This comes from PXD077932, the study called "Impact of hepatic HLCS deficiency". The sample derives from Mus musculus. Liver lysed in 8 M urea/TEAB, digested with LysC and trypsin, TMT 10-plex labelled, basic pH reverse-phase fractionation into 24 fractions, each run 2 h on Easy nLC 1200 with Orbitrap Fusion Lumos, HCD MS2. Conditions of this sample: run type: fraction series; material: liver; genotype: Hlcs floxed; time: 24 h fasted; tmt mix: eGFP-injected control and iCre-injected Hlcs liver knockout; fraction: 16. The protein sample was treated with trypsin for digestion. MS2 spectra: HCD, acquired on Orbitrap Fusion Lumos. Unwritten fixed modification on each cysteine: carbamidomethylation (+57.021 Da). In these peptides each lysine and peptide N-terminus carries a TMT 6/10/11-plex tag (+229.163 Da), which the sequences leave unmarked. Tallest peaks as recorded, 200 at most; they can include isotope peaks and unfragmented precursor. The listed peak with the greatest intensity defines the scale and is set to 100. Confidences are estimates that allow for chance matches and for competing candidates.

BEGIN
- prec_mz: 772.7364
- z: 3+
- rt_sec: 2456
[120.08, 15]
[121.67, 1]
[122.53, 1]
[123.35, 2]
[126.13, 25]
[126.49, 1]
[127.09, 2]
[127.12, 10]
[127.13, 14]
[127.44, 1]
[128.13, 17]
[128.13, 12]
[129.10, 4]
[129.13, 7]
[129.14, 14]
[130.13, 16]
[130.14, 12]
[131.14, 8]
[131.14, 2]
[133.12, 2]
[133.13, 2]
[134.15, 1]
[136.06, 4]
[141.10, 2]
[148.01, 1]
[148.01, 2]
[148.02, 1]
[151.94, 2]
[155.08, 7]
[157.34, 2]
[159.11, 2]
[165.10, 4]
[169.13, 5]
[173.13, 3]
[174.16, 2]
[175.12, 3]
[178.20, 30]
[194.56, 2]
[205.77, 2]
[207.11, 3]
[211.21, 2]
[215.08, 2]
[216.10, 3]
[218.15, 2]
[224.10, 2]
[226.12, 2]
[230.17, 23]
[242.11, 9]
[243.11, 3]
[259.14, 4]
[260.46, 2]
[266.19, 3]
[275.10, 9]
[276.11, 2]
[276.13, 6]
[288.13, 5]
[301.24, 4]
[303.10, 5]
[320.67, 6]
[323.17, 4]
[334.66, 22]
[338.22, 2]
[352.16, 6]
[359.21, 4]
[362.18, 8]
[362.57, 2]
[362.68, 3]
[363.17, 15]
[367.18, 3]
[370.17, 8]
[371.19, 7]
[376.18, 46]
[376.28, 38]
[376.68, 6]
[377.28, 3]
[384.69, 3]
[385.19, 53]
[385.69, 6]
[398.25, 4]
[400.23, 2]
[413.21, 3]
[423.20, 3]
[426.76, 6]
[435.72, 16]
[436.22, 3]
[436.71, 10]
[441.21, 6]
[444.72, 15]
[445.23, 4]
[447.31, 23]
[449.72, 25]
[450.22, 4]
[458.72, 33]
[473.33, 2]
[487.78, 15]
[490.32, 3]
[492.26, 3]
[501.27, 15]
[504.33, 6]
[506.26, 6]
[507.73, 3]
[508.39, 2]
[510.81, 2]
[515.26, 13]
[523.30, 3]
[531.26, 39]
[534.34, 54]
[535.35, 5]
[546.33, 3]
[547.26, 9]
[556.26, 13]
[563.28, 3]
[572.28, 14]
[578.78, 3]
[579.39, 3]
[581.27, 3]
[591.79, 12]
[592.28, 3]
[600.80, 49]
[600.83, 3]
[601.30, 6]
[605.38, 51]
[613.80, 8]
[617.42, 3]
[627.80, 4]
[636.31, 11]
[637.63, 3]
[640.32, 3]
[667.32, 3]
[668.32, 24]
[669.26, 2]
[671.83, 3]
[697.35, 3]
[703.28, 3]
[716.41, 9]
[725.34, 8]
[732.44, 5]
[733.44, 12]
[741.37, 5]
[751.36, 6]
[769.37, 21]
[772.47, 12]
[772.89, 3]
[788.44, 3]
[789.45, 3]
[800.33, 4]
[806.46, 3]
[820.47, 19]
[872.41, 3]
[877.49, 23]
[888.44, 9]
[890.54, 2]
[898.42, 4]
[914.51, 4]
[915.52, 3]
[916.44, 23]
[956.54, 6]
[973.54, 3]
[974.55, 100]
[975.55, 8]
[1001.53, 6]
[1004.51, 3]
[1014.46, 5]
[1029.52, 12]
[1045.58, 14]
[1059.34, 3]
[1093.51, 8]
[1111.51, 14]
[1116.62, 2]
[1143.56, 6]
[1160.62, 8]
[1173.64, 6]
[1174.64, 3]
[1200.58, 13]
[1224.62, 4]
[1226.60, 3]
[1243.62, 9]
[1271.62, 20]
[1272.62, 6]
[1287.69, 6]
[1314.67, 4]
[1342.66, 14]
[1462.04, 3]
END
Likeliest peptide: EGDHTFINGAAPGSQASAK
Certainty: 0.99
Chemical formula: C94[13C]8H160N26[15N]2O33
Theoretical neutral mass: 2315.1912 Da
Matched intensity: 72%
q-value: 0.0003
Protein's organism: Mus musculus
Stretches of unproven order: G2-D3
Explained peaks: F immonium 120.08, reporter 126.13, internal-PG-CO 127.09, reporter 127.12, reporter 127.13, reporter 128.13, reporter 128.13, reporter 129.13, reporter 129.14, reporter 130.13, reporter 130.14, reporter 131.14, reporter 131.14, internal-PG 155.08, internal-SQ 216.10, internal-PGS-H2O 224.10, internal-APG 226.12, intact tag 230.17, internal-PGS 242.11, internal-NGA 243.11, b4++ 334.66, b1 359.21, internal-PGSQ 370.17, b5-H2O++ 376.18, y1 376.28, b5-H2O++ isotope 376.68, y1 isotope 377.28, b5++ 385.19, b5++ isotope 385.69, internal-PGSQA 441.21, y2 447.31, b6-H2O++ 449.72, b6-H2O++ isotope 450.22, b6++ 458.72, y8++ 487.78, b7-H2O++ 506.26, b7++ 515.26, y9++ 523.30, b3 531.26, y3 534.34, y3 isotope 535.35, b8-H2O++ 563.28, b8++ 572.28, b9-H2O++ 591.79, b9-NH3++ 592.28, b9++ 600.80, b9++ isotope 601.30, y4 605.38, b10-NH3++ 627.80, b10++ 636.31, a4 640.32, b4 668.32, b11++ 671.83, y5-NH3 716.41, y5 733.44, a5 741.37, b5-H2O 751.36, b5 769.37, y6 820.47, y7 877.49, a6 888.44, b6-H2O 898.42, b6 916.44, y8-H2O 956.54, y8 974.55, y8 isotope 975.55, a7 1001.53, b7 1029.52, y9 1045.58, y10 1116.62, b8 1143.56, y11 1173.64, y11 isotope 1174.64, b9 1200.58, a10 1243.62, b10 1271.62, b10 isotope 1272.62, y12 1287.69, a11 1314.67, b11 1342.66